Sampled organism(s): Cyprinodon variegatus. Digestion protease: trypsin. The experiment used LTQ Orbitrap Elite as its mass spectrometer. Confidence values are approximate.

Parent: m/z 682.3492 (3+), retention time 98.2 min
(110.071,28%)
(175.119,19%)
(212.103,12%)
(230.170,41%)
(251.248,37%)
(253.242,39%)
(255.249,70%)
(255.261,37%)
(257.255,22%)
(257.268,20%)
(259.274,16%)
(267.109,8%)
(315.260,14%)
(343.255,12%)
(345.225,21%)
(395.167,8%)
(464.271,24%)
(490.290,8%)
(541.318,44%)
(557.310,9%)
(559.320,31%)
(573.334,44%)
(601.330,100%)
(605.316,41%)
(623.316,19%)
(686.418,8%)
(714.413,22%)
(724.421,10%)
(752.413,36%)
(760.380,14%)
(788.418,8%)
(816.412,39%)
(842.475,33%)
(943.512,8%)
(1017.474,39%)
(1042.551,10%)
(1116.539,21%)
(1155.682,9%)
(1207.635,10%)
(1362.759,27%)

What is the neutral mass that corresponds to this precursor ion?
It is 2044.026 Da, since (m/z − 1.00728) × 3 gives that value.

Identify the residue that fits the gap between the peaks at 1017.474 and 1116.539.
A residue mass of 99.068, that of valine (V), matches the observed gap of 99.065.

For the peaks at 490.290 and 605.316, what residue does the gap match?
For a gap of 115.026, the match is aspartate (D), with residue mass 115.027.

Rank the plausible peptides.
[+229.1629]-IM[+15.9949]DPNIVGAEHYDVAR
Match confidence: near certain

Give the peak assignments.
ion	m/z
b3-CH4SO	541.318
b3	605.316
whole tag	230.170
y9	1017.474
b5	816.412
b5-CH4SO	752.413
immonium H	110.071
y10	1116.539
y3	345.225
y1	175.119
y5	623.316
y6	760.380
a1	315.260
b1	343.255
b2	490.290
int(GAEH)	395.167
a5	788.418

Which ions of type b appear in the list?
b1, b2, b3 and b5.

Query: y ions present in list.
y1, y3, y5, y6, y9 and y10.

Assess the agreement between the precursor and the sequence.
The expected m/z is 682.3490, making the error +0.3 ppm.